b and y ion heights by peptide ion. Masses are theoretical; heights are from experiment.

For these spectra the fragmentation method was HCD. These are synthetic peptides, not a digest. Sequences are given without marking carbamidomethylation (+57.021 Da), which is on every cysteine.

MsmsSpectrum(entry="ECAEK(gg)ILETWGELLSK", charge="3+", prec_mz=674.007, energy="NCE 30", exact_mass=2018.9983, mz_array=np.array([147.113, 234.145, 290.081, 347.229, 416.732, 460.313, 467.256, 589.356, 646.377, 765.930, 832.456, 845.382, 933.504, 1062.547, 1087.509, 1175.631]), intensity_array=np.array([9, 18, 15, 16, 9, 11, 15, 9, 100, 7, 64, 19, 69, 45, 8, 24]), label=["y1", "y2", "b2", "y3", "y7(2+)", "y4", "y8(2+)", "y5", "y6", "y12(2+)", "y7", "b6", "y8", "y9", "b8", "y10"])

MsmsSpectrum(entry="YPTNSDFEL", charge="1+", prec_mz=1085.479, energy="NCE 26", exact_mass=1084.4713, mz_array=np.array([261.123, 362.171, 408.213, 476.214, 563.246, 678.273, 724.315, 825.341, 922.415, 954.384]), intensity_array=np.array([15, 10, 4, 28, 29, 92, 10, 58, 54, 100]), label=["b2", "b3", "y3", "b4", "b5", "b6", "y6", "b7", "y8", "b8"])

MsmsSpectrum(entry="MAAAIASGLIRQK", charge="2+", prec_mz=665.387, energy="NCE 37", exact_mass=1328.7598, mz_array=np.array([147.113, 203.085, 274.122, 275.171, 345.159, 401.251, 431.272, 436.769, 458.243, 493.311, 528.830, 544.357, 564.348, 599.867, 657.441, 714.462, 801.494, 872.531, 985.615, 1056.652, 1127.690, 1198.727]), intensity_array=np.array([4, 43, 86, 2, 43, 3, 9, 5, 4, 2, 3, 6, 3, 2, 4, 23, 53, 100, 38, 19, 13, 4]), label=["y1", "b2", "b3", "y2", "b4", "y7(2+)", "y3", "y8(2+)", "b5", "y9(2+)", "y10(2+)", "y4", "y11(2+)", "y12(2+)", "y5", "y6", "y7", "y8", "y9", "y10", "y11", "y12"])

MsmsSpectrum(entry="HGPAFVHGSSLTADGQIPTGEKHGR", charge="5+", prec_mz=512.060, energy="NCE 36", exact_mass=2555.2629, mz_array=np.array([175.119, 195.088, 232.140, 294.491, 342.183, 363.178, 369.199, 373.690, 392.707, 402.201, 432.221, 441.233, 445.717, 489.233, 497.294, 497.775, 510.246, 545.775, 590.315, 596.299, 609.314, 626.337, 631.817, 647.829, 683.358, 689.331, 746.373, 784.406, 881.459, 994.543]), intensity_array=np.array([8, 31, 8, 7, 10, 3, 17, 16, 21, 18, 11, 100, 23, 46, 16, 14, 8, 8, 3, 13, 28, 3, 2, 3, 32, 6, 5, 34, 72, 2]), label=["y1", "b2", "y2", "y8(3+)", "y6(2+)", "b4", "y3", "b7(2+)", "y7(2+)", "b8(2+)", "y12(3+)", "y8(2+)", "b9(2+)", "b10(2+)", "y4", "y9(2+)", "b5", "b11(2+)", "y11(2+)", "b12(2+)", "b6", "y5", "b13(2+)", "y12(2+)", "y6", "b14(2+)", "b7", "y7", "y8", "y9"])

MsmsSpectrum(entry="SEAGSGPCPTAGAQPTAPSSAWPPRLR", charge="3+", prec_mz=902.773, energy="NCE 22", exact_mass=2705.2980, mz_array=np.array([175.119, 217.082, 288.119, 319.708, 345.140, 412.748, 432.173, 489.194, 535.299, 583.825, 619.344, 638.410, 669.867, 718.394, 746.277, 782.423, 817.942, 846.452, 881.971, 932.495, 944.378, 981.021, 1015.415, 1061.036, 1109.563, 1138.074, 1143.474, 1181.590, 1210.100, 1245.619, 1271.532, 1540.670]), intensity_array=np.array([1, 19, 10, 22, 6, 3, 10, 10, 1, 32, 6, 2, 2, 40, 8, 10, 3, 27, 18, 4, 2, 100, 2, 9, 83, 66, 2, 17, 23, 20, 7, 4]), label=["y1", "b2", "b3", "y5(2+)", "b4", "y6(2+)", "b5", "b6", "y9(2+)", "y10(2+)", "y11(2+)", "y5", "y12(2+)", "y13(2+)", "b8", "y14(2+)", "y15(2+)", "y16(2+)", "y17(2+)", "y18(2+)", "b10", "y19(2+)", "b11", "y20(2+)", "y21(2+)", "y22(2+)", "b13", "y23(2+)", "y24(2+)", "y25(2+)", "b14", "b17"])

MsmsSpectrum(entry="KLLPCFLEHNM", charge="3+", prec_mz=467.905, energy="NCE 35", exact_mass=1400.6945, mz_array=np.array([150.058, 226.665, 242.186, 264.101, 306.681, 322.147, 355.270, 401.160, 452.323, 524.223, 530.203, 612.354, 643.287, 759.422, 790.355, 950.386, 1001.549]), intensity_array=np.array([16, 3, 10, 13, 4, 5, 100, 66, 27, 6, 41, 61, 40, 20, 23, 3, 2]), label=["y1", "b4(2+)", "b2", "y2", "b5(2+)", "y5(2+)", "b3", "y3", "b4", "y8(2+)", "y4", "b5", "y5", "b6", "y6", "y7", "b8"])

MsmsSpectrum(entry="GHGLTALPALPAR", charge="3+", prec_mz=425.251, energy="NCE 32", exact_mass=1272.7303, mz_array=np.array([172.108, 175.119, 195.088, 228.650, 246.156, 252.109, 312.695, 325.685, 343.209, 365.193, 374.211, 456.293, 466.241, 527.330, 537.278, 624.383, 650.362, 818.452]), intensity_array=np.array([4, 24, 14, 1, 3, 12, 47, 2, 79, 7, 2, 48, 5, 66, 66, 100, 22, 3]), label=["y3(2+)", "y1", "b2", "y4(2+)", "y2", "b3", "y6(2+)", "b7(2+)", "y3", "b4", "b8(2+)", "y4", "b5", "y5", "b6", "y6", "b7", "b9"])

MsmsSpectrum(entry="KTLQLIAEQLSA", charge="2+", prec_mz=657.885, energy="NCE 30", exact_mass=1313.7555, mz_array=np.array([177.087, 290.171, 343.234, 349.234, 384.753, 418.230, 449.274, 471.293, 513.303, 569.845, 584.377, 613.361, 618.309, 697.461, 731.393, 768.498, 897.540, 1025.599, 1138.683]), intensity_array=np.array([90, 13, 7, 5, 8, 8, 21, 9, 19, 11, 29, 14, 5, 71, 3, 43, 41, 100, 29]), label=["y2", "y3", "b3", "b6(2+)", "b7(2+)", "y4", "b8(2+)", "b4", "b9(2+)", "b10(2+)", "b5", "b11(2+)", "y6", "b6", "y7", "b7", "b8", "b9", "b10"])

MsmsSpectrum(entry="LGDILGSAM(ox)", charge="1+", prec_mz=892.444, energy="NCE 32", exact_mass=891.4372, mz_array=np.array([166.053, 171.113, 237.090, 286.140, 324.122, 381.144, 399.224, 494.228, 512.308, 569.329, 607.312, 656.361, 727.398]), intensity_array=np.array([61, 4, 37, 100, 16, 32, 67, 41, 13, 7, 3, 8, 7]), label=["y1", "b2", "y2", "b3", "y3", "y4", "b4", "y5", "b5", "b6", "y6", "b7", "b8"])

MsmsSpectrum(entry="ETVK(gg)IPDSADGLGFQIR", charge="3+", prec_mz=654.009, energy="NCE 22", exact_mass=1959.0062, mz_array=np.array([175.119, 231.098, 282.169, 288.203, 310.679, 330.166, 367.221, 395.732, 416.262, 453.246, 488.764, 528.272, 532.280, 563.330, 572.304, 585.786, 614.296, 620.352, 638.320, 670.838, 685.388, 694.862, 733.436, 790.457, 815.931, 865.465, 905.484, 976.521, 984.500, 1055.537, 1063.553, 1178.580, 1227.585, 1275.633]), intensity_array=np.array([4, 7, 1, 4, 2, 2, 4, 3, 8, 3, 1, 1, 1, 17, 4, 2, 7, 100, 69, 3, 16, 18, 9, 19, 11, 9, 18, 2, 1, 1, 2, 1, 4, 5]), label=["y1", "b2", "y4(2+)", "y2", "y5(2+)", "b3", "y6(2+)", "y7(2+)", "y3", "y8(2+)", "y9(2+)", "b9(2+)", "y10(2+)", "y4", "b4", "b10(2+)", "b11(2+)", "y5", "y12(2+)", "b12(2+)", "b5", "y13(2+)", "y6", "y7", "y14(2+)", "y15(2+)", "y8", "y9", "b8", "b9", "y10", "y11", "b11", "y12"])

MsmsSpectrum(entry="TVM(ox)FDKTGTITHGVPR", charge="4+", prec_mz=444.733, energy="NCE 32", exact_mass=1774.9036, mz_array=np.array([175.119, 201.123, 272.172, 283.164, 333.688, 348.159, 371.240, 389.560, 390.230, 427.902, 428.262, 440.754, 469.264, 476.925, 519.788, 525.936, 558.959, 565.320, 583.836, 641.349, 666.368, 714.883, 880.500, 937.521, 1038.569]), intensity_array=np.array([10, 25, 26, 63, 27, 4, 9, 4, 6, 5, 100, 6, 21, 15, 33, 38, 6, 59, 19, 18, 44, 11, 2, 11, 8]), label=["y1", "b2", "y2", "y5(2+)", "y6(2+)", "b3", "y3", "y11(3+)", "y7(2+)", "y12(3+)", "y4", "y8(2+)", "y9(2+)", "y13(3+)", "y10(2+)", "y14(3+)", "y15(3+)", "y5", "y11(2+)", "y12(2+)", "y6", "y13(2+)", "y8", "y9", "y10"])